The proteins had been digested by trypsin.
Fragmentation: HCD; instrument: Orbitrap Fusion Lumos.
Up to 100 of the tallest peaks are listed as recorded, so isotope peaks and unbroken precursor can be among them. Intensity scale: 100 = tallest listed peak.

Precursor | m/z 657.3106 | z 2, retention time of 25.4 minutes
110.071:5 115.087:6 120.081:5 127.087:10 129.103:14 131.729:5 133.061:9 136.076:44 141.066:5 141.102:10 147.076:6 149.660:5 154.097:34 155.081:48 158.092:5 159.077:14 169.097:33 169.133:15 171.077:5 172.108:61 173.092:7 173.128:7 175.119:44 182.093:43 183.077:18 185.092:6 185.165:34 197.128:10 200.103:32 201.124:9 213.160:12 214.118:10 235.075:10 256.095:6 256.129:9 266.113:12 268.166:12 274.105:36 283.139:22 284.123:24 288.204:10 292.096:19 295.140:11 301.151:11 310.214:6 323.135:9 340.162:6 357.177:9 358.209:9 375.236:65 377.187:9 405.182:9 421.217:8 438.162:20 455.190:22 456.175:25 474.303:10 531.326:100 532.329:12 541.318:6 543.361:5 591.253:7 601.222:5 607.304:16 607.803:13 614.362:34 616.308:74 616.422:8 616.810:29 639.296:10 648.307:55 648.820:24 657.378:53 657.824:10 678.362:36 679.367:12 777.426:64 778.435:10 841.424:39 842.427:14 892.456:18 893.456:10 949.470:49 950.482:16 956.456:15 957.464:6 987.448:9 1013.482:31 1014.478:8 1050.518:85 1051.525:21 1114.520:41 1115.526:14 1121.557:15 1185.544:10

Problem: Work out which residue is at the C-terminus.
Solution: R, that is, arginine.

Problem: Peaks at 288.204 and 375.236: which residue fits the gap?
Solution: A gap of 87.032 fits serine (S), residue mass 87.032.

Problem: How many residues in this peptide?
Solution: Residues: 12.

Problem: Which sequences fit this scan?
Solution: QATGDYM[Oxidation]GVSLR
Est. probability: 99%

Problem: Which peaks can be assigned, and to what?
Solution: 175.119 y1, 288.204 y2, 375.236 y3, 474.303 y4, 531.326 y5, 678.362 y6, 841.424 y7, 421.217 y7(2+), 956.456 y8, 1013.482 y9, 1114.520 y10, 200.103 b2, 301.151 b3, 158.092 y1-17, 358.209 y3-17, 614.362 y6-64, 777.426 y7-64, 892.456 y8-64, 949.470 y9-64, 1050.518 y10-64, 1121.557 y11-64, 182.093 b2-18, 183.077 b2-17, 283.139 b3-18, 284.123 b3-17, 340.162 b4-18, 455.190 b5-18, 456.175 b5-17, 172.108 a2, 648.307 prec-18(2+), 141.066 internal TG-18, 155.081 internal AT-18, 159.077 internal TG, 173.092 internal AT, 173.128 internal SL-28, 201.124 internal SL, 256.095 internal TGD-18, 274.105 internal TGD, 136.076 imm Y, 532.329 y5 iso1, 679.367 y6 iso1, 778.435 y7-64 iso1, 842.427 y7 iso1, 893.456 y8-64 iso1, 957.464 y8 iso1, 1014.478 y9 iso1, 1051.525 y10-64 iso1, 1115.526 y10 iso1

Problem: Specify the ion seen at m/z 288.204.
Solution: m/z 288.204 is labelled y2, which refers to the last 2 residues (LR), charge 1+.

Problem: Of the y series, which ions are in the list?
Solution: y1, y2, y3, y4, y5, y6, y7, y8, y9 and y10.